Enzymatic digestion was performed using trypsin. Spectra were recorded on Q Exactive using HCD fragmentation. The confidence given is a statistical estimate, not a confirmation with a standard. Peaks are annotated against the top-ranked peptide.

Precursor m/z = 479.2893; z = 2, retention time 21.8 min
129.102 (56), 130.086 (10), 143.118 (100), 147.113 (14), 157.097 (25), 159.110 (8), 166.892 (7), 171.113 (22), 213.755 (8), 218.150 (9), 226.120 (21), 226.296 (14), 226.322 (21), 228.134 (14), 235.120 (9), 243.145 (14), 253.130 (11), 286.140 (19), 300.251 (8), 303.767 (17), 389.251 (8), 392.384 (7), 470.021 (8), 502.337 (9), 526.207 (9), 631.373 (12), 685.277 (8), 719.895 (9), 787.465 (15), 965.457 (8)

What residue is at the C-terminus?
Lysine, i.e. K.

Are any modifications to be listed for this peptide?
None.

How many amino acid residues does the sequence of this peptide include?
9 residues.

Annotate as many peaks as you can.
ion	m/z
y1-H2O	129.10
y1-NH3	130.09
a2	143.12
y1	147.11
int(VG)	157.10
b2	171.11
b3	228.13
int(NK)	243.15
int(GVE)	286.14
y3	389.25
y4	502.34
y5	631.37
y7	787.47

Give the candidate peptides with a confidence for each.
1. AVGVELNKK - 99%